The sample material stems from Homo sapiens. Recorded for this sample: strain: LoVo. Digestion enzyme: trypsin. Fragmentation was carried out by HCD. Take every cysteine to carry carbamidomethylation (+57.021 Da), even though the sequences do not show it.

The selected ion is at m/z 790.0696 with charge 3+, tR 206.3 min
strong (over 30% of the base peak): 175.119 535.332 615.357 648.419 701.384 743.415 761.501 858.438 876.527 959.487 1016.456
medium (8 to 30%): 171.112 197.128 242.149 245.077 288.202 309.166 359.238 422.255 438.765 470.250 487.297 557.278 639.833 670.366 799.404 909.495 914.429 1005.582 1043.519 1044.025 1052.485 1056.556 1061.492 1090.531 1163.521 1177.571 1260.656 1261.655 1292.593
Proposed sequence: [Carbamyl]-HKIIILDEADSMTDGAQQALR
Conf.: 0.98
Alternatives: n/a
PTMs: carbamylation on the N-terminus
Intensity explained: 65%
Cleavages seen: 18 of 20
Measured neutral mass: 2367.187 Da
Annotation:
ion	m/z
y1	175.119
int DE	245.077
y2	288.202
b2	309.166
y3	359.238
b3	422.255
b7^2+	438.765
y4	487.297
b4	535.332
y5	615.357
b11^2+	639.833
b5	648.419
y7	743.415
b6	761.501
y8	858.438
b7	876.527
y9	959.487
b8	1005.582
y10	1090.531
y11	1177.571
b11-18	1260.656
b11-17	1261.655
y12	1292.593